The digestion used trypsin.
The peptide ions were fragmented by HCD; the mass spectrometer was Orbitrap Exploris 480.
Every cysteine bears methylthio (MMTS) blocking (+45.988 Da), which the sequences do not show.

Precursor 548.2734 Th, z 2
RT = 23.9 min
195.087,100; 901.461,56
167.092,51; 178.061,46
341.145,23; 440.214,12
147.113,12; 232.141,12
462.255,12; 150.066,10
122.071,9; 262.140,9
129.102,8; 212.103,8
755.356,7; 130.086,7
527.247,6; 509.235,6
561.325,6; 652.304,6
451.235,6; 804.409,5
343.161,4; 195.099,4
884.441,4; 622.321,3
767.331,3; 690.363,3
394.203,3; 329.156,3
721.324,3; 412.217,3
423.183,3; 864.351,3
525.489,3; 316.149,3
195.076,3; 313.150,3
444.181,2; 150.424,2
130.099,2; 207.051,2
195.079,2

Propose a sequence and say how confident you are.
GHPNEVSLDK
Assignment confidence: 99%

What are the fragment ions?
| m/z | ion |
|---|---|
| 129.102 | y1-H2O |
| 130.086 | y1-NH3 |
| 147.113 | y1 |
| 167.092 | a2 |
| 195.087 | b2 |
| 212.103 | int(PN) |
| 262.140 | y2 |
| 316.149 | int(EVS) |
| 341.145 | int(PNE) |
| 343.161 | int(NEV) |
| 440.214 | int(PNEV) |
| 451.235 | y8²⁺ |
| 462.255 | y4 |
| 527.247 | int(PNEVS) |
| 561.325 | y5 |
| 690.363 | y6 |
| 721.324 | b7 |
| 804.409 | y7 |
| 884.441 | y8-NH3 |
| 901.461 | y8 |

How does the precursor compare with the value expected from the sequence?
The calculated value is m/z 548.2751, and the resulting error is -3.1 ppm.

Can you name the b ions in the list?
b2 and b7.

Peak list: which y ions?
y1, y2, y4, y5, y6, y7 and y8.